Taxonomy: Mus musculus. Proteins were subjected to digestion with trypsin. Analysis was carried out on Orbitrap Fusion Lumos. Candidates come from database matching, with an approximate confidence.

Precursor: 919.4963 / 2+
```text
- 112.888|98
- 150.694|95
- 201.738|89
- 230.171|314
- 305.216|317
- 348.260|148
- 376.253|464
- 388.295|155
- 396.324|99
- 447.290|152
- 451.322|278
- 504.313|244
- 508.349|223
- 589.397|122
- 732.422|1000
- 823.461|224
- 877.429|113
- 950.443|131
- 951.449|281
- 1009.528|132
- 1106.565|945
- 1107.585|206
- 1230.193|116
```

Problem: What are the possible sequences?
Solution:
1. (tmtpro)-AAGLDPGEGEEGK(tmtpro): firm

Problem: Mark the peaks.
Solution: 732.422 (b5+) | 1106.565 (y8+) | 376.253 (b1+) | 305.216 (intact tag) | 451.322 (y1+) | 504.313 (b3+) | 823.461 (y5+) | 508.349 (y2+) | 447.290 (b2+) | 348.260 (a1+) | 1009.528 (y7+)